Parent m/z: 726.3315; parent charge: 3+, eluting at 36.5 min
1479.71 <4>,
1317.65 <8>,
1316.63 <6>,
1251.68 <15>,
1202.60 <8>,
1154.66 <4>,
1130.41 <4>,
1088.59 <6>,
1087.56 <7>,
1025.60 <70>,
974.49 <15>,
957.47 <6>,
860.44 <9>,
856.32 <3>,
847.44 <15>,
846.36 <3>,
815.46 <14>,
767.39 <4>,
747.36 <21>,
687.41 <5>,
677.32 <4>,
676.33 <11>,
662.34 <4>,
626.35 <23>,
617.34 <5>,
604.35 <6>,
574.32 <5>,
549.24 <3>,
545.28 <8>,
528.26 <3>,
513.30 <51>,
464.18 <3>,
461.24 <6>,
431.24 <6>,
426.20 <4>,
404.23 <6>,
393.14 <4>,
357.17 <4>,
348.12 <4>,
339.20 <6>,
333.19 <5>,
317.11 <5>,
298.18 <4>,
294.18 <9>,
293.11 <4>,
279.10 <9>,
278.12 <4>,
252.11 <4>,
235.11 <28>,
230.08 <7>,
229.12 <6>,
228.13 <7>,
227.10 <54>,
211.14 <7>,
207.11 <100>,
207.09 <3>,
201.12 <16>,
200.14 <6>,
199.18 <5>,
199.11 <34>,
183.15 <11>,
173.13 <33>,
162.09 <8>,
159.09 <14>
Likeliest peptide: SFFSDNYNDLNIAMNHFK
Match probability: 0.99
PTMs: none
Elemental formula: C98H137N25O30S
Monoisotopic mass: 2175.9684 Da
Precursor mass error: +2.0 ppm
Intensity explained: 33%
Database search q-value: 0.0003
Precursor neutral mass: 2175.973 Da
Residues the ladder does not order: S1-F2, F3-N6, F17-K18
Fragment annotation: a2 (207.11) | b2 (235.11) | y6 (747.36) | y8 (974.49) | y5 (676.33) | y7 (860.44) | y2 (294.18) | y4 (545.28) | y10 (1202.60) | y9 (1087.56) | y8-NH3 (957.47) | y3 (431.24) | y11 (1316.63) | int. SDN (317.11) | y12 (1479.71) | int. DNY (393.14) | int. FSDN (464.18) | y4-NH3 (528.26) | y14-NH3++ (846.36)

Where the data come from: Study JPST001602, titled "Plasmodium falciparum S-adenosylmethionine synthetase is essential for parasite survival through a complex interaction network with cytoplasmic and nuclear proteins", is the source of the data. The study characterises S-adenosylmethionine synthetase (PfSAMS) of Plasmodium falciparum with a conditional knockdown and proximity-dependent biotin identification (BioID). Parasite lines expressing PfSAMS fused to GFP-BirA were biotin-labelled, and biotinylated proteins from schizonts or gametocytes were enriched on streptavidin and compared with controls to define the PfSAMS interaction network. Conditions of this sample: organism: Plasmodium falciparum; strain: NF54; extract: streptavidin pull-down of biotinylated proteins; method: nanoLC-MS/MS Orbitrap Exploris 480 DDA positive mode. The digesting enzyme was trypsin. Frag. method: HCD.